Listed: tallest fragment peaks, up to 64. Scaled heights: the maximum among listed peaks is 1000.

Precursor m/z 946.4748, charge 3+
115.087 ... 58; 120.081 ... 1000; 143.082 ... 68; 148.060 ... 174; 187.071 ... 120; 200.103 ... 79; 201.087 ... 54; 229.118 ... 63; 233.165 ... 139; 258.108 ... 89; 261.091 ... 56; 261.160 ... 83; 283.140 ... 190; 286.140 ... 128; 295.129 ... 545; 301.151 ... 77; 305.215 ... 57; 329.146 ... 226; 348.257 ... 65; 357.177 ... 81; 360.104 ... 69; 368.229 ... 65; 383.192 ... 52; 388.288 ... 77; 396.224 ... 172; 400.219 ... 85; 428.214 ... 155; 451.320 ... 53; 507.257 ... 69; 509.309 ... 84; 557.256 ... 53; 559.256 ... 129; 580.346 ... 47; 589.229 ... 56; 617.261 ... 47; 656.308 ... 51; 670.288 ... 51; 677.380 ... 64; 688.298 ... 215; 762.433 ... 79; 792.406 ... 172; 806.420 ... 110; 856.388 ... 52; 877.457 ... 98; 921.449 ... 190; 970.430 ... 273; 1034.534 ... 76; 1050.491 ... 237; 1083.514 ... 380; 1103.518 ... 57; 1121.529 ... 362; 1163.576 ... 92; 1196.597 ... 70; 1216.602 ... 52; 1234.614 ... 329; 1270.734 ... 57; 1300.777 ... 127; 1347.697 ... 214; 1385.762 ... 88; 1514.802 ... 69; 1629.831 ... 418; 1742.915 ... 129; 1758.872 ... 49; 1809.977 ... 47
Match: AAGEVMEPANLLAEEK[TMTpro]DEDLLFE (confidence 99%)
Error: +0.4 ppm
Share of listed intensity explained: 57%
Bond coverage: 12 of 22
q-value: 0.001
Protein match: V-type proton ATPase subunit D (Atp6v1d, A0A8I6A161)
Residues: 225-247
Protein's organism: Rattus norvegicus
Neutral mass: 2836.403 Da
Peak identities:
ion	m/z
a2+	115.087
Imm-F	120.081
b2+	143.082
y1+	148.060
b3+	200.103
internal AGE	258.108
internal PAN	283.140
internal GEV	286.140
y2+	295.129
a4+	301.151
cleaved tag	305.215
b4+	329.146
internal AGEV	357.177
internal DED	360.104
internal PANL	396.224
a5+	400.219
b5+	428.214
internal PANLL	509.309
b6+	559.256
internal PANLLA	580.346
b7-H2O+	670.288
internal EK[TMTpro]D	677.380
b7+	688.298
internal AEEK[TMTpro]	762.433
internal K[TMTpro]DED	792.406
internal EEK[TMTpro]D	806.420
b9+	856.388
b10+	970.430
b11+	1083.514
b12+	1196.597

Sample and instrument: Organism: Rattus norvegicus. The sample: material: hippocampus; time: young adult (8 weeks old at start); tmt mix: ethanol gavage and water gavage rats; fraction: 5. The digestion used trypsin. Run on Q Exactive HF.